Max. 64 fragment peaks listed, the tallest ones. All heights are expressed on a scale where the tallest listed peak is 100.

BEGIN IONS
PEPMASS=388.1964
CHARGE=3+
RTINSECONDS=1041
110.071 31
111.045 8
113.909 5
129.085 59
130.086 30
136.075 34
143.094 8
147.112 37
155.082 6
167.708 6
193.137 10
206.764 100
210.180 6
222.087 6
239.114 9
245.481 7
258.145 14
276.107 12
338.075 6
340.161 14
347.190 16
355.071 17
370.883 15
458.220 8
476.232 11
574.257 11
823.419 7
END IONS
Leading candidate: TTHYALEAEK
Confidence: 0.99
Mods: none
Elemental formula: C51H79N13O18
Theoretical neutral mass: 1161.5666 Da
Error: +0.7 ppm
Share of listed intensity explained: 45%
Backbone bonds with an ion: 5 of 9
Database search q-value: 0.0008
From protein: Rubrerythrin (PF1283, E7FHI1)
Residues the ladder does not order: T1-H3, Y4-A5, A8-E9
Annotation: immonium H at 110.071; y1-NH3 at 130.086; immonium Y at 136.075; y1 at 147.112; int TH at 239.114; y2-H2O at 258.145; b3 at 340.161; y3 at 347.190; y4-H2O at 458.220; y4 at 476.232; b5 at 574.257; y7 at 823.419

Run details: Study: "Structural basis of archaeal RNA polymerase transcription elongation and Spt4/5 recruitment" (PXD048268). Sample organism: Pyrococcus furiosus. Enzymatic digestion was performed using trypsin. Instrument for these spectra: Q Exactive HF.